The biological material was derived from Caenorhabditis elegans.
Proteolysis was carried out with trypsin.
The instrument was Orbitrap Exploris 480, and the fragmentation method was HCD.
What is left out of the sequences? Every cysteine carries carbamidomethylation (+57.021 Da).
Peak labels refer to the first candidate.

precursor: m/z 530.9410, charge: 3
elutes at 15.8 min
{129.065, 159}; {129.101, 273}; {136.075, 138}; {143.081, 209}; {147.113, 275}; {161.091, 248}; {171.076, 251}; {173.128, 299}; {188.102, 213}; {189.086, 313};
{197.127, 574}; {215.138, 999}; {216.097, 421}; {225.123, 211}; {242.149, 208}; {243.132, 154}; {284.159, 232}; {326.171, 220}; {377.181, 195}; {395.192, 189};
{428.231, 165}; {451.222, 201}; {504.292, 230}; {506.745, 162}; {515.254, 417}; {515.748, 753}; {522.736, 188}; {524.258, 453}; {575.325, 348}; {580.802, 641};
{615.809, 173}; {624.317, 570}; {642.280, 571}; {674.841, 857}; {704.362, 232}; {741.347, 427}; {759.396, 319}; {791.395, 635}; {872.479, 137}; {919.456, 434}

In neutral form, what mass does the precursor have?
The neutral mass is 1589.801 Da, from (m/z − 1.00728) × 3.

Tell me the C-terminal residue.
Lysine, written K.

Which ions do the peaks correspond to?
y1 = 147.11; y4 = 504.29; y5 = 575.33; y6 = 704.36; y7 = 791.40; y8 = 919.46; y9^2+ = 524.26; y10^2+ = 580.80; y11^2+ = 624.32; y12^2+ = 674.84; b2 = 243.13; y1-H2O = 129.10; y8-H2O^2+ = 451.22; y9-H2O^2+ = 515.25; y9-NH3^2+ = 515.75; y11-NH3^2+ = 615.81; b2-H2O = 225.12; b3-H2O = 326.17; a2 = 215.14; int TS-CO = 161.09; int TS-H2O = 171.08; int QS-CO = 188.10; int TS = 189.09; int QS = 216.10; int LQ = 242.15

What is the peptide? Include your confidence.
ELTSLQQSEASNRK (confidence 99%)

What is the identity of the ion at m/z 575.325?
m/z 575.325 is identified as y5, representing the last 5 residues (ASNRK), charge 1+.